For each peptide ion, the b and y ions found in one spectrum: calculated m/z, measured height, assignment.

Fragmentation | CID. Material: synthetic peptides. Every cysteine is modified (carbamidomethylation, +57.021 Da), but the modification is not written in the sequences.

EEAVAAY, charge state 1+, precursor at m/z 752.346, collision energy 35
571.27/1000 b(6), 500.24/310 b(5),
494.26/40 y(5), 429.20/160 b(4),
423.22/50 y(4), 330.13/110 b(3),
324.16/20 y(3), 259.09/20 b(2)

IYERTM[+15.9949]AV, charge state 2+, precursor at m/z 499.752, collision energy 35
885.41/180 y(7), 881.42/100 b(7),
810.38/240 b(6), 722.35/1000 y(6),
663.35/40 b(5), 593.31/140 y(5),
562.30/70 b(4), 443.21/90 y(7)²⁺,
441.21/610 b(7)²⁺, 437.21/60 y(4),
406.20/160 b(3), 336.16/50 y(3),
277.15/280 b(2), 189.12/90 y(2)

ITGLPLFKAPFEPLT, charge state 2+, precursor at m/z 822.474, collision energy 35
1429.81/10 y(13), 1314.75/630 b(12),
1259.70/1000 y(11), 1185.70/50 b(11),
1162.65/30 y(10), 1049.57/110 y(9),
941.58/210 b(9), 902.50/140 y(8),
870.54/110 b(8), 774.40/190 y(7),
765.93/20 y(14)²⁺, 762.94/440 b(14)²⁺,
742.45/120 b(7), 715.41/50 y(13)²⁺,
706.40/150 b(13)²⁺, 703.37/220 y(6),
686.90/40 y(12)²⁺, 657.88/30 b(12)²⁺,
630.36/290 y(11)²⁺, 595.38/80 b(6),
482.30/10 b(5), 459.24/20 y(4),
385.24/200 b(4), 330.20/210 y(3),
272.16/70 b(3)

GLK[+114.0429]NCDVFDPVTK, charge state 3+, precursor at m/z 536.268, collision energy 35
920.47/30 y(8), 901.42/50 b(7),
805.45/130 y(7), 802.35/90 b(6),
730.85/70 b(12)²⁺, 718.85/170 y(11)²⁺,
706.38/1000 y(6), 687.32/30 b(5),
680.32/10 b(11)²⁺, 630.79/20 b(10)²⁺,
597.78/90 y(10)²⁺, 582.26/50 b(9)²⁺,
559.31/220 y(5), 527.29/50 b(4),
524.75/140 b(8)²⁺, 460.74/20 y(8)²⁺,
451.21/460 b(7)²⁺, 444.28/150 y(4),
413.25/100 b(3), 403.23/70 y(7)²⁺,
401.68/180 b(6)²⁺, 353.69/120 y(6)²⁺,
347.23/20 y(3), 344.17/20 b(5)²⁺,
248.16/10 y(2), 171.11/20 b(2)

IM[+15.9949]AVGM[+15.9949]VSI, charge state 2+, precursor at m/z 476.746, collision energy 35
839.40/21 y(8), 821.39/1000 b(8),
734.36/667 b(7), 692.36/42 y(7),
635.29/250 b(6), 621.33/83 y(6),
522.26/188 y(5), 465.24/42 y(4),
431.23/250 b(4), 332.16/62 b(3),
318.20/167 y(3), 261.13/21 b(2),
219.13/375 y(2)